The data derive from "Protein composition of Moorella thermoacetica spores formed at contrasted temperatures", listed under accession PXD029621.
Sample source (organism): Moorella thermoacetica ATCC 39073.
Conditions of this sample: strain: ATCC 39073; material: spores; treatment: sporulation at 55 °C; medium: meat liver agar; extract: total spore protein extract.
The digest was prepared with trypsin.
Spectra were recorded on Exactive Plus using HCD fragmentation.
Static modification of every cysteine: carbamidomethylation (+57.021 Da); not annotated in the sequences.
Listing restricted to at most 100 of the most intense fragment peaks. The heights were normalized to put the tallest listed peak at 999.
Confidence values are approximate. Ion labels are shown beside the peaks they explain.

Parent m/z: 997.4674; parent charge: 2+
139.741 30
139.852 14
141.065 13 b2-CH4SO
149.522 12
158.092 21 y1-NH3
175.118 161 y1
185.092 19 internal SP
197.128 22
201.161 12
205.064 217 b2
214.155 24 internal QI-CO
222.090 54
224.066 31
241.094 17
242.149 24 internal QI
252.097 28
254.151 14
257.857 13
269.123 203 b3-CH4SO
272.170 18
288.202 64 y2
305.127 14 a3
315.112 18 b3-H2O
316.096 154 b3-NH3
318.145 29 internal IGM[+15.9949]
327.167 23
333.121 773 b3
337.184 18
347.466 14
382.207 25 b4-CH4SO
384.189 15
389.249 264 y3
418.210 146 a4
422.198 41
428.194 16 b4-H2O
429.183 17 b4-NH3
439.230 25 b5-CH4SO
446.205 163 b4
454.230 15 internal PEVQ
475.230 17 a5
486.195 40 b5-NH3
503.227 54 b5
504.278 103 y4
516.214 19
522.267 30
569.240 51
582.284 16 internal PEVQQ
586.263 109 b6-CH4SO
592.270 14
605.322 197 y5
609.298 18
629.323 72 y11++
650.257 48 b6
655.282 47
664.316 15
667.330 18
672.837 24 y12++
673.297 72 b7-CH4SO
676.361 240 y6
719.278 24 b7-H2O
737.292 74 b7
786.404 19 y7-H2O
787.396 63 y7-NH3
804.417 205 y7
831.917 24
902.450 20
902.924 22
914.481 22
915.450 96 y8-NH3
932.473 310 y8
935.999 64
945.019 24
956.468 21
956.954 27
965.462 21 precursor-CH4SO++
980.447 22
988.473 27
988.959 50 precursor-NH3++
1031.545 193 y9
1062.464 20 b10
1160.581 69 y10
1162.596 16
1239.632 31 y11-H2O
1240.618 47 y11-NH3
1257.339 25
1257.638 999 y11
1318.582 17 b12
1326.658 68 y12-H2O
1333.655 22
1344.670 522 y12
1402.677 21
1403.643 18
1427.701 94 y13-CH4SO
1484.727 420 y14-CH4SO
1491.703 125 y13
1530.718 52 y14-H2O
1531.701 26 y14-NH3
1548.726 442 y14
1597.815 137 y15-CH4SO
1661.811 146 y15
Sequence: M[+15.9949]GQIGM[+15.9949]SPEVQQATDTLR
Confidence in the match: 0.99
Could also be: -
Modifications: oxidation on M1 and oxidation on M6
Chemical formula: C80H136N24O31S2
Calculated mass: 1992.9245 Da
Error: -2.1 ppm
Matched intensity: 89%
Bonds covered: 16 of 17
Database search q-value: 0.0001
Measured neutral mass: 1992.920 Da